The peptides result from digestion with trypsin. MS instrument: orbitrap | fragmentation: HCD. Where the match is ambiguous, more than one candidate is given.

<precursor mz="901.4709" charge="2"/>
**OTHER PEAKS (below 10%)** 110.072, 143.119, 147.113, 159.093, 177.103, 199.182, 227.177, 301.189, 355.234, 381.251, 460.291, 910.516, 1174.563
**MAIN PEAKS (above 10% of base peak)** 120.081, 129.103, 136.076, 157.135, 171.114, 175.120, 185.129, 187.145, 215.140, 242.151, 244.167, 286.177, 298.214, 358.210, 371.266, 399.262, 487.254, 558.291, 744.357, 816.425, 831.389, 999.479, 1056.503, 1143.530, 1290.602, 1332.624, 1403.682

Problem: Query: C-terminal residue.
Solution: Lysine (K).

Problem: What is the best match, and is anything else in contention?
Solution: TLALLFSGPASGEAEGGPK (99%)

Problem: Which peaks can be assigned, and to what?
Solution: 286.18 -> b(3)+; 215.14 -> b(2)+; 1143.53 -> y(13)+; 1290.60 -> y(14)+; 1056.50 -> y(12)+; 999.48 -> y(11)+; 187.15 -> a(2)+; 399.26 -> b(4)+; 120.08 -> imm. F; 358.21 -> y(4)+; 185.13 -> internal-LA; 558.29 -> y(6)+; 744.36 -> y(8)+; 831.39 -> y(9)+; 129.10 -> y(1)-H2O+; 1403.68 -> y(15)+; 298.21 -> internal-LAL; 487.25 -> y(5)+; 157.14 -> internal-LA-CO; 371.27 -> a(4)+; 244.17 -> y(2)+; 227.18 -> internal-LL; 381.25 -> b(4)-H2O+; 301.19 -> y(3)+; 199.18 -> internal-LL-CO; 147.11 -> y(1)+